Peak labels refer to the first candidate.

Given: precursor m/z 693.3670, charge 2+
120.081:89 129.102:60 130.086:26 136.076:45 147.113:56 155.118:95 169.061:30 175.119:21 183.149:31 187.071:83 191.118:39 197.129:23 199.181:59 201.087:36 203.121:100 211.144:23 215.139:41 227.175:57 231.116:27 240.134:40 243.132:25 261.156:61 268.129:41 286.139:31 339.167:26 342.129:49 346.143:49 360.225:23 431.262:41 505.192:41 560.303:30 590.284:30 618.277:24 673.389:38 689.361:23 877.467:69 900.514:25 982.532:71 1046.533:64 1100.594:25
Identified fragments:
147.113 → y_1 +K
261.156 → y_2 +N
360.225 → y_3 +V
431.262 → y_4 +A
560.303 → y_5 +E
673.389 → y_6 +L
900.514 → y_8 +NL
1100.594 → y_10 +AE
187.071 → b_2 +EG
286.139 → b_3 +V
129.102 → y_1-H2O
130.086 → y_1-NH3
169.061 → b_2-H2O
268.129 → b_3-H2O
339.167 → b_4-H2O
Interpretation: EGVAENLLEAVNK
Confidence in the match: 99%
Mods: none | Formula: C59H100N16O22 | Theoretical neutral mass: 1384.7198 Da | Observed mass: 1384.719 Da | Stretches of unproven order: E1-G2, A4-E5, N6-L7

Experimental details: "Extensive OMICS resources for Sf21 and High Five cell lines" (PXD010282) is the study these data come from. Species in the dataset: Spodoptera frugiperda and Trichoplusia ni. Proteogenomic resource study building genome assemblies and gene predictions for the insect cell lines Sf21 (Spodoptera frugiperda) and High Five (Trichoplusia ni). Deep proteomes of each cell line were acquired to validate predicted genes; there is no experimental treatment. Experimental condition: strain: Sf21; material: cells; extract: tryptic peptides, high pH reversed-phase prefractionated; method: MaxQuant Andromeda peak list, HCD FTMS. Enzyme used for proteolysis: trypsin. Fragment m/z values are singly charged equivalents where a charge could be assigned, and as recorded otherwise.